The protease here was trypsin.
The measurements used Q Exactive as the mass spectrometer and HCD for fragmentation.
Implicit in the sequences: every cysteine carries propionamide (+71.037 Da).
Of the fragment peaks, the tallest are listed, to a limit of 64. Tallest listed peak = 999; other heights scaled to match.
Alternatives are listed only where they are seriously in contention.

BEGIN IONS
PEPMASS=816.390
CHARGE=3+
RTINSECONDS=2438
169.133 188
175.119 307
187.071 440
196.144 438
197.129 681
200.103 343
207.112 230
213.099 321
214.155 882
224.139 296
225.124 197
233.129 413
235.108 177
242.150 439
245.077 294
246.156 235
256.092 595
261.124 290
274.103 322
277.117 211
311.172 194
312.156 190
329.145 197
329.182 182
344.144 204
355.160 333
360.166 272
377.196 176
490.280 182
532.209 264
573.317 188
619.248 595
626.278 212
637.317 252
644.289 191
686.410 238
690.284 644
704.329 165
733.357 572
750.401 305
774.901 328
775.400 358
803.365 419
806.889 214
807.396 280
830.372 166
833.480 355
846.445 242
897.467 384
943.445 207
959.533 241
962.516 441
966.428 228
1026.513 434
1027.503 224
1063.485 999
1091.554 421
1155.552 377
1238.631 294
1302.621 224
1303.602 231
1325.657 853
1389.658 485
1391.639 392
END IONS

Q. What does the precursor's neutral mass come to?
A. M = (m/z − 1.00728) × 3 = 2446.148 Da.

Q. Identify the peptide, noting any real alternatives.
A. DASVAEAWLIAQEPYLASGDFGH 0.99

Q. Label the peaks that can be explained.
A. 1063.485 y10; 690.284 y7; 256.092 b3-18; 619.248 y6; 187.071 b2; 803.365 y8; 1391.639 y13; 355.160 b4-18; 274.103 b3; 213.099 y2; 360.166 y3; 532.209 y5; 966.428 y9; 626.278 b7-18; 943.445 b9; 329.145 internal AQE; 644.289 b7; 329.182 internal ASVA; 830.372 b8

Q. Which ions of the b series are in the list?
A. b2, b3, b7, b8 and b9.